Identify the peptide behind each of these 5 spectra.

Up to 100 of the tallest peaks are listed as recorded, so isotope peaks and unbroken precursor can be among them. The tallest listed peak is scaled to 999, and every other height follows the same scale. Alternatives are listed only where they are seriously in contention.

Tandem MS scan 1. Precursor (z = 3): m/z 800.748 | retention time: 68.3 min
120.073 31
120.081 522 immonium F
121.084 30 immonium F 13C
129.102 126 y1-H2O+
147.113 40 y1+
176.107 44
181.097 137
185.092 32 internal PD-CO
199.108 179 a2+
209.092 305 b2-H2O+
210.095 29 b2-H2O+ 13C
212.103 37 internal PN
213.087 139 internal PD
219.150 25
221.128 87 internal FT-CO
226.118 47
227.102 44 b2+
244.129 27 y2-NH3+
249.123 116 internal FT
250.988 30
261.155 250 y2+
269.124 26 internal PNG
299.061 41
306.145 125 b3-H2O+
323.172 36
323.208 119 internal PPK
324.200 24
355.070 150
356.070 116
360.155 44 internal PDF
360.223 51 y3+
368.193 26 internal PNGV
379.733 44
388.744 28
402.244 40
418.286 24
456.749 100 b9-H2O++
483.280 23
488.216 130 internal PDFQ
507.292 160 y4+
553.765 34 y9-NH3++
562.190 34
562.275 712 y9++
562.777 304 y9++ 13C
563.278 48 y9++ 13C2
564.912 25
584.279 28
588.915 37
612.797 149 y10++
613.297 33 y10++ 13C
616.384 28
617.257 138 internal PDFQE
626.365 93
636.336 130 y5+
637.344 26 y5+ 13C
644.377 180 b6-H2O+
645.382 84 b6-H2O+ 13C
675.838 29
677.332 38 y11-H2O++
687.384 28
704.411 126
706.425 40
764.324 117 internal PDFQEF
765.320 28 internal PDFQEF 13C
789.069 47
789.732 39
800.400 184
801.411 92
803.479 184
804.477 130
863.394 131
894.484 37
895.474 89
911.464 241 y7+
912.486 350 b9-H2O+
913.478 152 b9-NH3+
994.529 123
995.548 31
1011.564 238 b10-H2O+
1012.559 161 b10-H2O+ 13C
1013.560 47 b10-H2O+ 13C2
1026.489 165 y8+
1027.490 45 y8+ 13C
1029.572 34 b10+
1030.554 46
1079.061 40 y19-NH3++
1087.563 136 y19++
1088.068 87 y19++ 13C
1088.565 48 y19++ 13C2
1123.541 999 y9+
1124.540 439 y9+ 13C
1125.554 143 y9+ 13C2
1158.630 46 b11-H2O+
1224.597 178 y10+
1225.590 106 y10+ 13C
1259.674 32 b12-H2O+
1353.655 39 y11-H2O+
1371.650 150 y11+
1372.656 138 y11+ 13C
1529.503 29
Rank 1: EPPPKLPNGVFTPDFQEFVNK - 0.99
Molecular formula: C113H166N26O32
Calculated monoisotopic mass: 2399.2161 Da
Bonds covered: 11 of 20
Protein: Dual specificity mitogen-activated protein kinase kinase 2 (MAP2K2, P36507)
Protein's organism: Homo sapiens

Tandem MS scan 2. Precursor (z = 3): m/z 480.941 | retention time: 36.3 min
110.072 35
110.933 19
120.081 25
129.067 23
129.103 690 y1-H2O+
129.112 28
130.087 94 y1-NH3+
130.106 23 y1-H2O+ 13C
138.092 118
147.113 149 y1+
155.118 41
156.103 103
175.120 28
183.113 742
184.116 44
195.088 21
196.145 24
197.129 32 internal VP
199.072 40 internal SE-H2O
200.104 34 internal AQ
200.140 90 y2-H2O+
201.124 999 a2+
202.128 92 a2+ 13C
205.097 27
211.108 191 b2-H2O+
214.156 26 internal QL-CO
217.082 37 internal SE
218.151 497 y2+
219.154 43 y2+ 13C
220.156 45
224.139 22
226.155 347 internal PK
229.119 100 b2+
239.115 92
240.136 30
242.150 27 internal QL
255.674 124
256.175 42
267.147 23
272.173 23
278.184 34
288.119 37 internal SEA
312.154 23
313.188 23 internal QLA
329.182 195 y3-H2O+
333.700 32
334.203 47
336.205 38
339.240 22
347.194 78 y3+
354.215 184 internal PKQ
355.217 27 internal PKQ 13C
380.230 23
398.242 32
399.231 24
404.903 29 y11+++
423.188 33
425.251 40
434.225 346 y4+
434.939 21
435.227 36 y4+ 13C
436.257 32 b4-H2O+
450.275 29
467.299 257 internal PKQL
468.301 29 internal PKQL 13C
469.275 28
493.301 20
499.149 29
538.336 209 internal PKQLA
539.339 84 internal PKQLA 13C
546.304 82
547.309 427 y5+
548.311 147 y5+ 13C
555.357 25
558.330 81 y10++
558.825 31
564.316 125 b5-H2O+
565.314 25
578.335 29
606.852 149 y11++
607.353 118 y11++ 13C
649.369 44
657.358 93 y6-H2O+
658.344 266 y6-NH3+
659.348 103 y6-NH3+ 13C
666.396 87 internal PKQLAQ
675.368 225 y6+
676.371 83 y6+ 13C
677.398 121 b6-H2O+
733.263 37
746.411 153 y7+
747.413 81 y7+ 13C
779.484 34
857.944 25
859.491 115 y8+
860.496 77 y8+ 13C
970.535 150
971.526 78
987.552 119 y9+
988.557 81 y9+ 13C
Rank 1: Q[+0.9840]VPKQLAQLSEAK - 0.99
Molecular formula: C63H109N17O21
Calculated monoisotopic mass: 1439.7984 Da
Bonds covered: 11 of 12
Protein: Zinc finger protein SNAI1 (SNAI1, O95863)
Protein's organism: Homo sapiens

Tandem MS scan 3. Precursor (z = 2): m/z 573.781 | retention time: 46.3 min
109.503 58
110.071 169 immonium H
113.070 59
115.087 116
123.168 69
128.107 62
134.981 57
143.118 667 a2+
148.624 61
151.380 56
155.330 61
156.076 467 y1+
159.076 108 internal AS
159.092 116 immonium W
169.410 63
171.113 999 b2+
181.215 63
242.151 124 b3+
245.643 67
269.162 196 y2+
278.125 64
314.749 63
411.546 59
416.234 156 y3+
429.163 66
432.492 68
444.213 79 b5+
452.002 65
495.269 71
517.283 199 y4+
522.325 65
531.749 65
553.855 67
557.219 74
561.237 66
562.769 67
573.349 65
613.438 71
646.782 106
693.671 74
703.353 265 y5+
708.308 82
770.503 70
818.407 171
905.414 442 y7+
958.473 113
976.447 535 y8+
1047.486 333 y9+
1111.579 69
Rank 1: VAASDWTFLH - 0.99
Molecular formula: C54H75N13O15
Calculated monoisotopic mass: 1145.5506 Da
Bonds covered: 8 of 9
Protein: Ornithine transcarbamylase, mitochondrial (OTC, P00480)
Protein's organism: Homo sapiens

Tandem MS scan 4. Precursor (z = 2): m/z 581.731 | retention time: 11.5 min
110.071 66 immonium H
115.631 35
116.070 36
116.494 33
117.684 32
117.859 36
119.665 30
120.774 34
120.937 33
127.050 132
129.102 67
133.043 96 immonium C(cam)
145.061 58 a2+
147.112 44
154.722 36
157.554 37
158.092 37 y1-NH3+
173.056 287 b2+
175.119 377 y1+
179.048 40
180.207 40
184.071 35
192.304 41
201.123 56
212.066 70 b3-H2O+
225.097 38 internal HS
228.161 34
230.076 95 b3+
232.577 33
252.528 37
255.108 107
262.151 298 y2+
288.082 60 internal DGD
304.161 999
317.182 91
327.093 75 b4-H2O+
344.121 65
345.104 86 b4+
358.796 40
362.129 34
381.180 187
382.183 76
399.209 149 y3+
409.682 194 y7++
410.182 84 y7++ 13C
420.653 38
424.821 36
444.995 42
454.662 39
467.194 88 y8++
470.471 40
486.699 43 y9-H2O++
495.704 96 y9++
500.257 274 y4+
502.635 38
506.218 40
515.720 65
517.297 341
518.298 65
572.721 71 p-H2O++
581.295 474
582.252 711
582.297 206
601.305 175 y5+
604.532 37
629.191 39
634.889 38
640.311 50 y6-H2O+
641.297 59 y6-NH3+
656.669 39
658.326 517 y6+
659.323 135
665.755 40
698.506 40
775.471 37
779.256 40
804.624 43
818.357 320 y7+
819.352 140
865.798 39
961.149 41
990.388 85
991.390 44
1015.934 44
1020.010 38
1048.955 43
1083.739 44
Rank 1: GDGDC[+57.0215]GTTHSR - 0.99
Molecular formula: C42H67N17O20S
Calculated monoisotopic mass: 1161.4469 Da
Bonds covered: 9 of 10
Protein: Triokinase/FMN cyclase (TKFC, Q3LXA3)
Protein's organism: Homo sapiens

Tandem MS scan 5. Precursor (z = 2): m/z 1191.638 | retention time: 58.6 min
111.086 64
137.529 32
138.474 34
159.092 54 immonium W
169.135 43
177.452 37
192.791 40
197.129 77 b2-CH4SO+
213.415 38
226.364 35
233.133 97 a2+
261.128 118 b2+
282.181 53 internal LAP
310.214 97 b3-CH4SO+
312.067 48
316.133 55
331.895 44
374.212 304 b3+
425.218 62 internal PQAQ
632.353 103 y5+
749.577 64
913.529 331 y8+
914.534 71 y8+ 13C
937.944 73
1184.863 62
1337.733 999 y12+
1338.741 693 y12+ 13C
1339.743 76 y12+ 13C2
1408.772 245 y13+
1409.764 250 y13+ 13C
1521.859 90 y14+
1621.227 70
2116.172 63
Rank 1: M[+15.9949]LIWDSVLAPQAQPIAWASLR - 0.90
Molecular formula: C110H172N28O29S
Calculated monoisotopic mass: 2381.2566 Da
Bonds covered: 7 of 20
Protein: Zinc finger protein SNAI1 (SNAI1, O95863)
Protein's organism: Homo sapiens

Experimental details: The sample was obtained from Homo sapiens. The fragmentation method was HCD.